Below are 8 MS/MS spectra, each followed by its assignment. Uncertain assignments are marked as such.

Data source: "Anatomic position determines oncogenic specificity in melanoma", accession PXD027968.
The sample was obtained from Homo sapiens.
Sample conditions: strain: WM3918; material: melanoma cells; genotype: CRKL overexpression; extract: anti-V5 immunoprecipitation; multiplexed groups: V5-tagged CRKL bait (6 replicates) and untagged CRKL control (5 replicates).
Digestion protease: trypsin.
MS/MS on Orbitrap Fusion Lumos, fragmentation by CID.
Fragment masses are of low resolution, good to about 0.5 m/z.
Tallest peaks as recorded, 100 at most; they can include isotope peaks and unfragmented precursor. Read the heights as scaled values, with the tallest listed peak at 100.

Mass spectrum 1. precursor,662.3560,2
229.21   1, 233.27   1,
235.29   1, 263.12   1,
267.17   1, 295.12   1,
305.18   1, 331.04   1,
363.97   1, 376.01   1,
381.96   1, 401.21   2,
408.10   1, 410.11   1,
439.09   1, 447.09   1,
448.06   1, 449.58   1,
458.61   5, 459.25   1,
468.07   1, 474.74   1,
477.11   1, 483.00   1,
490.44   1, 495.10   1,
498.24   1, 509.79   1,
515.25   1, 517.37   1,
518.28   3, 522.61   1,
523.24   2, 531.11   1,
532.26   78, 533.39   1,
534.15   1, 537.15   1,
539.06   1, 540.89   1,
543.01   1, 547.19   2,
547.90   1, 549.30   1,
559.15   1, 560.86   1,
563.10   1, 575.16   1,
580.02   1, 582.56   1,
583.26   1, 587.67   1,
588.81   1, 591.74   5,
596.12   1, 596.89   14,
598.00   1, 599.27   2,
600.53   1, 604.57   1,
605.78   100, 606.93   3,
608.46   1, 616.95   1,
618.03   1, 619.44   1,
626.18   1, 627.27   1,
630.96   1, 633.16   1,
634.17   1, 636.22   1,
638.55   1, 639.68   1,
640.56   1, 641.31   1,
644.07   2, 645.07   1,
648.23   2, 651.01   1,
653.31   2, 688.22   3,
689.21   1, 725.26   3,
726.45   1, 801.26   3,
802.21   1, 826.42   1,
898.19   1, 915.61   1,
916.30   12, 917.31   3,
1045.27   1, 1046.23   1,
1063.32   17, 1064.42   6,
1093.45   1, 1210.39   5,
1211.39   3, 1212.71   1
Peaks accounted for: -
Call: no peptide assigned

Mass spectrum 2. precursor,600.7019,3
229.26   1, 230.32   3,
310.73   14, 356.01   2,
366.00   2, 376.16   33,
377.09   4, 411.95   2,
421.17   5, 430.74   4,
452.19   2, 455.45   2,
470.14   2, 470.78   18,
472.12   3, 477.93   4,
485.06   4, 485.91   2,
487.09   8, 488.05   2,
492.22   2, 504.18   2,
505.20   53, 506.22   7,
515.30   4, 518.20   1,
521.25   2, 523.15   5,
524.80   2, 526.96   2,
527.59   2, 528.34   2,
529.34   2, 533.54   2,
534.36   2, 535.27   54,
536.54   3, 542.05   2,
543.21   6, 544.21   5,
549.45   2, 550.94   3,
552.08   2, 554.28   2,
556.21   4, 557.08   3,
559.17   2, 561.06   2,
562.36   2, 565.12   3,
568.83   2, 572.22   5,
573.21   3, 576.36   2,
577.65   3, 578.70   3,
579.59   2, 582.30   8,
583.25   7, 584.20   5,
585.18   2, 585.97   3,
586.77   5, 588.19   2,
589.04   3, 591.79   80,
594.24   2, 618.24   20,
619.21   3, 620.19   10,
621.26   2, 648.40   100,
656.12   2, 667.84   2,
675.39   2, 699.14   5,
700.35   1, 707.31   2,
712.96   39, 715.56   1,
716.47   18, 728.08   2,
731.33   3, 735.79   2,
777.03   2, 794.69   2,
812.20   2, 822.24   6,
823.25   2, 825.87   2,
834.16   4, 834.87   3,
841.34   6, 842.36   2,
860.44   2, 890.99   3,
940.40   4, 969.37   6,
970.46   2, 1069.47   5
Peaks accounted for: 376.16 = y1 | 377.09 = y1 13C | 421.17 = b6++ | 470.78 = b7++ | 505.20 = y2 | 506.22 = y2 13C | 535.27 = b8++ | 591.79 = b9++ | 618.24 = y3 | 619.21 = y3 13C | 648.40 = b10++ | 712.96 = b11++ | 731.33 = y4 | 841.34 = b6 | 940.40 = b7 | 1069.47 = b8
Call: (tmt)-AQELGLVELLEK(tmt) 95%
PTMs: a TMT 6/10/11-plex tag on the N-terminus and a TMT 6/10/11-plex tag on K12 | Bond coverage: 6 of 11 | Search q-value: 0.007 | Order not fixed by the main ion series: A1-L6

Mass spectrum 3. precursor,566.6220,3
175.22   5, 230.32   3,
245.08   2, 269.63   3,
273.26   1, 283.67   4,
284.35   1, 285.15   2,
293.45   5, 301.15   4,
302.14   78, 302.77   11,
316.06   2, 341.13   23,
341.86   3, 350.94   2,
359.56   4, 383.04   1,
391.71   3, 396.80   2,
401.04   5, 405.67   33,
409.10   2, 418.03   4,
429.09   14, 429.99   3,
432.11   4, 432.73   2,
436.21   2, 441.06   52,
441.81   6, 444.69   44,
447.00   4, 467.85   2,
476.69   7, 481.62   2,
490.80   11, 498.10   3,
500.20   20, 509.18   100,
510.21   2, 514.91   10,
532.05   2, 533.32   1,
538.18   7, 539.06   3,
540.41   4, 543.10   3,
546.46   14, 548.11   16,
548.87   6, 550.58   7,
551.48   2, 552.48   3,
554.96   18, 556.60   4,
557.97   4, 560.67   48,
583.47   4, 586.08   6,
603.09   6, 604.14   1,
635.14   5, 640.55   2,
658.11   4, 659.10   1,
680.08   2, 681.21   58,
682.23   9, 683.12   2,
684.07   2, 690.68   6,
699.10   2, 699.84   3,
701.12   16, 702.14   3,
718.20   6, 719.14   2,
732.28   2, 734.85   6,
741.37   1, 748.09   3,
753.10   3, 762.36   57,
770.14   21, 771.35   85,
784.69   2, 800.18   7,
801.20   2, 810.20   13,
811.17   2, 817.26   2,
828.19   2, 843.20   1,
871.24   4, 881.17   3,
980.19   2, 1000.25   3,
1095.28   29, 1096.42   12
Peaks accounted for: -
Call: unassigned

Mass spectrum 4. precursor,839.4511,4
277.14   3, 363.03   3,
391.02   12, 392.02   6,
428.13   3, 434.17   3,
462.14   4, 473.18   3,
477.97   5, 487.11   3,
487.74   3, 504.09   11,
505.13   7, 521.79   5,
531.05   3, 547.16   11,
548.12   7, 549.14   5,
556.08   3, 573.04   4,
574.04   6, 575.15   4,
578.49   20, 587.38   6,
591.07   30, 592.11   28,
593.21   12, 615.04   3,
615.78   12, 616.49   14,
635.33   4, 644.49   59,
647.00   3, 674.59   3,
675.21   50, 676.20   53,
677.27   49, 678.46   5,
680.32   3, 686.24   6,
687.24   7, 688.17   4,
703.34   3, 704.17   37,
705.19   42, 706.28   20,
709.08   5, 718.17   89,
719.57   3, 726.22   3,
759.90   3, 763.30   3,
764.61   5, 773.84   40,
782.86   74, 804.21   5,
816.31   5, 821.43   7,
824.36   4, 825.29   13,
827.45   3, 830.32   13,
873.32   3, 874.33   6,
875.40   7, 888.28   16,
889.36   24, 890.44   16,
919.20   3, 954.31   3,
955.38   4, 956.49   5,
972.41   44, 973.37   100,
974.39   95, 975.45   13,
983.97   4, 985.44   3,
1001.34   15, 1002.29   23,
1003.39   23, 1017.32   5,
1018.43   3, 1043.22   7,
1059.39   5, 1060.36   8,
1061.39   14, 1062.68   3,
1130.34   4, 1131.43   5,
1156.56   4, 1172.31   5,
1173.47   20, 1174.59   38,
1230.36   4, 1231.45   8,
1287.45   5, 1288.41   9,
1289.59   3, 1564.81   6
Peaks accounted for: -
Call: unassigned

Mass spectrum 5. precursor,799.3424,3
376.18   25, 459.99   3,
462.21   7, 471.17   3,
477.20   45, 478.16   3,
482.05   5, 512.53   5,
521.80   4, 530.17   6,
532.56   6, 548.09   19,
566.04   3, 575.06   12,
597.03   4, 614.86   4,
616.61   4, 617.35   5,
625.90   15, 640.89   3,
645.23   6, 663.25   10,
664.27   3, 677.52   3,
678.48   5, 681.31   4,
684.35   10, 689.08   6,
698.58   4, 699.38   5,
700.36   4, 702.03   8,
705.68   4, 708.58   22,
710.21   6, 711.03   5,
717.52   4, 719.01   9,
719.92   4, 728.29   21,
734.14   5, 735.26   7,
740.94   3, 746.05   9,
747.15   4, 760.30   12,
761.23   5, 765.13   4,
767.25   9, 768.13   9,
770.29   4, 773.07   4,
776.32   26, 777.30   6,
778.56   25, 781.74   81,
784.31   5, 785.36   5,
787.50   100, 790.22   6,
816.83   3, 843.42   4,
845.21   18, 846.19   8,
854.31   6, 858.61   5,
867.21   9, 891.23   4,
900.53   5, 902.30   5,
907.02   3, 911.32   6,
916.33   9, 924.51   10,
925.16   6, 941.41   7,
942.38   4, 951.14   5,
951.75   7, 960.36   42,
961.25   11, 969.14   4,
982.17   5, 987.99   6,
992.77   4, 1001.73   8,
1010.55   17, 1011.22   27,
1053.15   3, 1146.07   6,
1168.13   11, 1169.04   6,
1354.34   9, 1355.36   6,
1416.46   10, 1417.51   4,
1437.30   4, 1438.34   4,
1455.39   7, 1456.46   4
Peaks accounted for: -
Call: none found

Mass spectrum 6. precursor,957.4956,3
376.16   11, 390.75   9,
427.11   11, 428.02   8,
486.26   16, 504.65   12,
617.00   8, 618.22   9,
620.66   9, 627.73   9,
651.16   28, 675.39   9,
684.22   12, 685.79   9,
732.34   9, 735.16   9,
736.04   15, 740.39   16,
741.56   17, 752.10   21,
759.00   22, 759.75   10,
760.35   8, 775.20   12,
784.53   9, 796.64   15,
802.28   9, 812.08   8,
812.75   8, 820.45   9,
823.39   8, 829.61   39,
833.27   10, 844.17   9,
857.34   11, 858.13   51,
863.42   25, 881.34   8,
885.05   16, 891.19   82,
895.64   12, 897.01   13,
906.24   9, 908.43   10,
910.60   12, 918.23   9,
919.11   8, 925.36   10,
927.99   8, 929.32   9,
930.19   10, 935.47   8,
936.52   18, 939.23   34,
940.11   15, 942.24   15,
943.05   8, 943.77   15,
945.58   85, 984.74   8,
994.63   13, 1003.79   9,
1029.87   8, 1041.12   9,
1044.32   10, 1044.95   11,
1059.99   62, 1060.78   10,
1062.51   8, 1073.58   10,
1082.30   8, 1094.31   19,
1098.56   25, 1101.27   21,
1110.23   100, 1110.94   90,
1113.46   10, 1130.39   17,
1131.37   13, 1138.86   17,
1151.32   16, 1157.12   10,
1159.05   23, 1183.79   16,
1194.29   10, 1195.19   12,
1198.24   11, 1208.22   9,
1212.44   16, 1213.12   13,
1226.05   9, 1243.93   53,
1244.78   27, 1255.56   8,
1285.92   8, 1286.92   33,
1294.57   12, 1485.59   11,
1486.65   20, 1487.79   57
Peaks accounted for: -
Call: not identified

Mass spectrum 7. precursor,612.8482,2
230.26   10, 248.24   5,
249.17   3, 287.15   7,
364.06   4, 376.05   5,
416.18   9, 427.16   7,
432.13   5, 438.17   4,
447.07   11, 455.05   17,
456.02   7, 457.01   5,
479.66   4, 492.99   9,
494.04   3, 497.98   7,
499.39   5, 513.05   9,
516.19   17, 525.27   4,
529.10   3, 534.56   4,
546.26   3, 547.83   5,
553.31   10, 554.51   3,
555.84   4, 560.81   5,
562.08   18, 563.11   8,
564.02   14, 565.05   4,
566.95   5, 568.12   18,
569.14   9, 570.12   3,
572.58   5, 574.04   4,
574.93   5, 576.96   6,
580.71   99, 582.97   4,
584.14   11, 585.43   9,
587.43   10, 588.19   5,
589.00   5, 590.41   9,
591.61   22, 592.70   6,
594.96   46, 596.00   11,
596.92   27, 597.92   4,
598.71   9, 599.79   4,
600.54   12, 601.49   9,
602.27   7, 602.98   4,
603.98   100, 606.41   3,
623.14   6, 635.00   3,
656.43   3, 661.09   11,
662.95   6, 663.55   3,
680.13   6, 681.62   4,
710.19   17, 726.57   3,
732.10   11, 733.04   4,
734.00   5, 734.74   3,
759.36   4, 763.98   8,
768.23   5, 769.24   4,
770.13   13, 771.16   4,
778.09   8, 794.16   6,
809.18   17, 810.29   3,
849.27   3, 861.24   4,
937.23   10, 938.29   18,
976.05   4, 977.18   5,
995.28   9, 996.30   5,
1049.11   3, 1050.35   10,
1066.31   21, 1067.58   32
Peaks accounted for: 416.18 = y3 | 427.16 = a3 | 455.05 = b3 | 456.02 = b3 13C | 584.14 = y5-H2O | 603.98 = p-H2O++ | 623.14 = b5 | 680.13 = b6 | 770.13 = y7 | 771.16 = y7 13C | 809.18 = b7 | 810.29 = b7 13C | 937.23 = b8 | 938.29 = y9 | 1050.35 = b9
Call: (tmt)-GPAPAGEQLR 60%

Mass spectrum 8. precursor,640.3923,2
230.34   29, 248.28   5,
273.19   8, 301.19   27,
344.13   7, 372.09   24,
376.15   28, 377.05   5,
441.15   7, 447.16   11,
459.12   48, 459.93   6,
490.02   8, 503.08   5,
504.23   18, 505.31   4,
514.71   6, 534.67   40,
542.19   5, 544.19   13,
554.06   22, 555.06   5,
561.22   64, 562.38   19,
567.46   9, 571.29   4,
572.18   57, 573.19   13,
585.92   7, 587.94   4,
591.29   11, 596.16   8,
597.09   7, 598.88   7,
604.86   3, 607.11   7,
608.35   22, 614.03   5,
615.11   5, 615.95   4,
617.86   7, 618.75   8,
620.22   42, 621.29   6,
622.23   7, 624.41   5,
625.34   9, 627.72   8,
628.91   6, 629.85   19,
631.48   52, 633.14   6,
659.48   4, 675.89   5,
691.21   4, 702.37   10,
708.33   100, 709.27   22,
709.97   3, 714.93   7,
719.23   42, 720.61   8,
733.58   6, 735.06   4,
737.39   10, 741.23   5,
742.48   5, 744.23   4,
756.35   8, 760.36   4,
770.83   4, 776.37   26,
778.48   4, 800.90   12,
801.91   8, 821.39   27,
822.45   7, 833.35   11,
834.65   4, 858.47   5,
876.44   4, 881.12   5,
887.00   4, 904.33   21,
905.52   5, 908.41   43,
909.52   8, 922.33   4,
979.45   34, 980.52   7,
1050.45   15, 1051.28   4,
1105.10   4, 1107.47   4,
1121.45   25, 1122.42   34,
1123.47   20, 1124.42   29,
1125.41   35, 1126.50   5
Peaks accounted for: 273.19 = a1 | 301.19 = b1 | 344.13 = a2 | 372.09 = b2 | 376.15 = y1 | 377.05 = y1 13C | 441.15 = b3-H2O | 447.16 = y2 | 459.12 = b3 | 459.93 = b3 13C | 504.23 = y3 | 505.31 = y3 13C | 544.19 = y4-NH3 | 561.22 = y4 | 562.38 = y4 13C | 572.18 = b4 | 573.19 = b4 13C | 631.48 = p-H2O++ | 708.33 = y5 | 709.27 = y5 13C | 719.23 = b5 | 776.37 = b6 | 821.39 = y6 | 822.45 = y6 13C | 833.35 = b7 | 876.44 = a8 | 904.33 = b8 | 905.52 = b8 13C | 908.41 = y7 | 909.52 = y7 13C | 979.45 = y8 | 980.52 = y8 13C
Call: (tmt)-AASIFGGAK(tmt) 90%
PTMs: a TMT 6/10/11-plex tag on the N-terminus and a TMT 6/10/11-plex tag on K9 | Bond coverage: 8 of 8 | Order not fixed by the main ion series: none